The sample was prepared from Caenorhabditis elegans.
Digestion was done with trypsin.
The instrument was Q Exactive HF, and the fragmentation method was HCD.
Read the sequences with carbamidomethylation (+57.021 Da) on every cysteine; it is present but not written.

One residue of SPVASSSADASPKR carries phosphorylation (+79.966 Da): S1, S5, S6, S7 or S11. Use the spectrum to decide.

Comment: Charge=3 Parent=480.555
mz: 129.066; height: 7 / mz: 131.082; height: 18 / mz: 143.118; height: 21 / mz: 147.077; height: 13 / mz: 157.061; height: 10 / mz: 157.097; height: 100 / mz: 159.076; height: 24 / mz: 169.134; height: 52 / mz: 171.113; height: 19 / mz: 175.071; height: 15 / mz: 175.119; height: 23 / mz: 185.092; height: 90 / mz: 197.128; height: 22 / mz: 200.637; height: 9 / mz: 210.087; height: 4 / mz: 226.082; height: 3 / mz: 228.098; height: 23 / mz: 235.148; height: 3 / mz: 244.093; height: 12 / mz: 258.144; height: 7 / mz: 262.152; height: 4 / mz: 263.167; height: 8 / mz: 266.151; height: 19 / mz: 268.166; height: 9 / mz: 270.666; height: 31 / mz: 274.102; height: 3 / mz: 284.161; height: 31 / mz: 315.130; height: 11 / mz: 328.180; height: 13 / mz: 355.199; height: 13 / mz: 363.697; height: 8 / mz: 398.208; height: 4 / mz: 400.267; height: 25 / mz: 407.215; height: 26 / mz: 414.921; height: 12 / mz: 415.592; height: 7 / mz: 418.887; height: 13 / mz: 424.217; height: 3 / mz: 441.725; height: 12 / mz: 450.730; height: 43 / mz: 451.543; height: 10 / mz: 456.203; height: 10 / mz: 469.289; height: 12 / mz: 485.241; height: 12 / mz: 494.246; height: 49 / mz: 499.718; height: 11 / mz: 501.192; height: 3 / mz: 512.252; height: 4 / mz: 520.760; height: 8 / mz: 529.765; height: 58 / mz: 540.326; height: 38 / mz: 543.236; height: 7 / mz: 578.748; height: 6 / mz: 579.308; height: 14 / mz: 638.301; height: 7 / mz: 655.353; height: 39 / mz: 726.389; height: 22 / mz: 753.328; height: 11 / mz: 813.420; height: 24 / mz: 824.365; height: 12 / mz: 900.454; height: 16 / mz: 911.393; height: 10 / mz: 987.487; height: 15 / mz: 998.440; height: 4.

The modification must be on S11, not on S7, to fit y5 at 638.301, y6 at 753.328 and y7 at 824.365. It is S11, and not S6, that fits y8²⁺ at 456.203, y6 at 753.328 and y7 at 824.365. y9²⁺ at 499.718, y6 at 753.328 and y7 at 824.365 will fit S11 but will not fit S5. The modification is on S11: SPVASSSADAS[Phospho]PKR.

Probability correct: 99%
Annotated peaks: 131.082 AS-CO internal; 143.118 VA-CO internal; 147.077 SS-CO internal; 157.061 SS-H2O internal; 157.097 a2; 159.076 AS internal; 169.134 PV-CO internal; 171.113 VA internal; 175.071 SS internal; 175.119 y1; 185.092 b2; 197.128 PV internal; 200.637 y3²⁺; 235.148 y4-H3PO4²⁺; 258.144 VAS internal; 266.151 b3-H2O; 268.166 PVA internal; 270.666 y5-H3PO4²⁺; 274.102 SAD internal; 284.161 b3; 328.180 y6-H3PO4²⁺; 355.199 b4; 363.697 y7-H3PO4²⁺; 400.267 y3; 407.215 y8-H3PO4²⁺; 424.217 b5-H2O; 450.730 y9-H3PO4²⁺; 451.543 y13³⁺; 456.203 y8²⁺; 469.289 y4-H3PO4; 494.246 y10-H3PO4²⁺; 499.718 y9²⁺; 529.765 y11-H3PO4²⁺; 540.326 y5-H3PO4; 543.236 y10²⁺; 578.748 y11²⁺; 638.301 y5; 655.353 y6-H3PO4; 726.389 y7-H3PO4; 753.328 y6; 813.420 y8-H3PO4; 824.365 y7; 900.454 y9-H3PO4; 911.393 y8; 987.487 y10-H3PO4; 998.440 y9